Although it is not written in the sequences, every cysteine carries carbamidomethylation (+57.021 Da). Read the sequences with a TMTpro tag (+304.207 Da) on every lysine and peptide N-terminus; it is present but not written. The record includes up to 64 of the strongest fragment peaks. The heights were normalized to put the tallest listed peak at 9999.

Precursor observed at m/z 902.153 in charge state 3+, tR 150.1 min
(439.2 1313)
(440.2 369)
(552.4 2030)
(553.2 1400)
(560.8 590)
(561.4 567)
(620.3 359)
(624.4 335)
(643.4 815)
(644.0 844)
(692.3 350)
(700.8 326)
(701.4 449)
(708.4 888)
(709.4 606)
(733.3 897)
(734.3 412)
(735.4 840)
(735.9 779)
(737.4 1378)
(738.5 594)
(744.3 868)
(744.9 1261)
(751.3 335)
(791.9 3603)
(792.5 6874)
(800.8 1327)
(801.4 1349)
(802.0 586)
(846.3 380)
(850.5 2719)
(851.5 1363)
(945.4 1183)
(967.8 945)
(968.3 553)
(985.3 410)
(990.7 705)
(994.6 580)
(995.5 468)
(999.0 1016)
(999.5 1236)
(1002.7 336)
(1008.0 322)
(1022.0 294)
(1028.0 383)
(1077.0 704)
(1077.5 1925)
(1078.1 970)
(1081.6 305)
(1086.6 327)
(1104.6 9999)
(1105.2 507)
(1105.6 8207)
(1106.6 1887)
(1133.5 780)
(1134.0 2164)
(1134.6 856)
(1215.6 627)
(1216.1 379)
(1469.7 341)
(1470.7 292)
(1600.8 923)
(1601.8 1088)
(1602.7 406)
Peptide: GVYIIGSSGFDSIPADLGVIYTR (confidence 90%)
Molecular formula: C118[13C]7H195N27[15N]2O37; Theoretical neutral mass: 2703.4444 Da; Share of listed intensity explained: 50%; Bonds covered: 12 of 22; Protein match: Saccharopine dehydrogenase-like oxidoreductase (SCCPDH, Q8NBX0); Position in protein: 145-167; Protein's organism: Homo sapiens; Observed mass: 2703.437 Da; Residues the ladder does not order: G1-Y3, G6-S7, G9-F10, P14-L17, G18-V19, Y21-R23
Ions assigned: [(439.2, "y3"), (440.2, "y3 M+1"), (552.4, "y4"), (624.4, "b3"), (643.4, "b10(2+)"), (644.0, "y12-H2O(2+)"), (700.8, "b11(2+)"), (708.4, "y6"), (735.4, "b12-H2O(2+)"), (737.4, "b4"), (738.5, "b4 M+1"), (744.3, "b12(2+)"), (791.9, "b13-H2O(2+)"), (801.4, "b13(2+)"), (850.5, "b5"), (851.5, "b5 M+1"), (994.6, "b7"), (995.5, "b7 M+1"), (999.5, "b17(2+)"), (1077.5, "b19(2+)"), (1081.6, "b8"), (1086.6, "y10-H2O"), (1104.6, "y10"), (1134.0, "b20(2+)"), (1469.7, "b12-H2O"), (1470.7, "b12-H2O M+1"), (1600.8, "b13"), (1601.8, "b13 M+1")]

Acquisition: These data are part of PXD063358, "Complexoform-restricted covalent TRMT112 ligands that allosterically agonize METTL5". The sample was sourced from Homo sapiens. Digestion of the proteins employed trypsin. Precursor fragmentation: CID. Fragment m/z values are accurate only to about 0.5.